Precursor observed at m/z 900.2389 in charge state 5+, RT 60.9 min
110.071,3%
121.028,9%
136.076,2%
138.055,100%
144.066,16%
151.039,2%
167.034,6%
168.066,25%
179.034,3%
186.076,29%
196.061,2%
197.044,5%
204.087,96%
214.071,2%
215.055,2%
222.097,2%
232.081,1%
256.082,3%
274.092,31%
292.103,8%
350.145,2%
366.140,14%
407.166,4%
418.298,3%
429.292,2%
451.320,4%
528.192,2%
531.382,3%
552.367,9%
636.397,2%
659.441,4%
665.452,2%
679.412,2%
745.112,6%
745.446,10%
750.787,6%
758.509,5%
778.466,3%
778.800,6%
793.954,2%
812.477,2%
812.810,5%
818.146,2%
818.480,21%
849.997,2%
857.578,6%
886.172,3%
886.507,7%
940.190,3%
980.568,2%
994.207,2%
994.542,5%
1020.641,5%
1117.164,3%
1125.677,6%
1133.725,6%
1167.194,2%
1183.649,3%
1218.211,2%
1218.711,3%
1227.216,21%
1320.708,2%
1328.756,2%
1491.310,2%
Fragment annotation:
mz,ion
110.071,immonium H
136.076,immonium Y
138.055,HexNAc fragment oxonium
144.066,HexNAc fragment oxonium
168.066,HexNAc-2H2O oxonium
186.076,HexNAc-H2O oxonium
204.087,HexNAc oxonium
274.092,NeuAc-H2O oxonium
292.103,NeuAc oxonium
366.140,HexHexNAc oxonium
418.298,b1
451.320,y1
528.192,Hex2HexNAc oxonium
531.382,b2
552.367,y2
659.441,b3
665.452,y3
679.412,b9++
750.787,Y0+++
758.509,b4
818.480,Y1+++
849.997,b12++
857.578,b5
886.172,Y2+++
886.507,Y2+++ M+1
940.190,Y3+++
980.568,y6
994.207,Y4+++
994.542,Y4+++ M+1
1020.641,b6
1125.677,Y0++
1133.725,b7
1227.216,Y1++
1328.756,Y2++
Sequence: [+304.2071]-LLQVVYLHSNN[+2245.7990]ITK[+304.2071] isolated at M+1 (confidence 90%)
Mods: a TMTpro tag on the N-terminus, an N-glycan of composition HexNAc5Hex4NeuAc2 on N11 and a TMTpro tag on K14; Elemental formula: C177[13C]14H313N29[15N]4O88; Calculated monoisotopic mass: 4495.1383 Da; Share of listed intensity explained: 83%; Bonds covered: 12 of 13; Protein: Biglycan (BGN, P21810); Residues: 301-314; Taxon: Homo sapiens; Measured neutral mass: 4496.158 Da (M+1 peak); Order taken from the database: none

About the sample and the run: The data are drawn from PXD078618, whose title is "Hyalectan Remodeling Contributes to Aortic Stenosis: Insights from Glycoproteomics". Sample organism: Homo sapiens. Sample details: material: aortic valve leaflet; extract: guanidine HCl extract, glycopeptide enriched (HILIC-Z); multiplexed groups: control valve, noncalcified and calcified regions of diseased valve, pooled reference. The digest was prepared with trypsin. Fragment spectra were generated by HCD and measured on Orbitrap Ascend.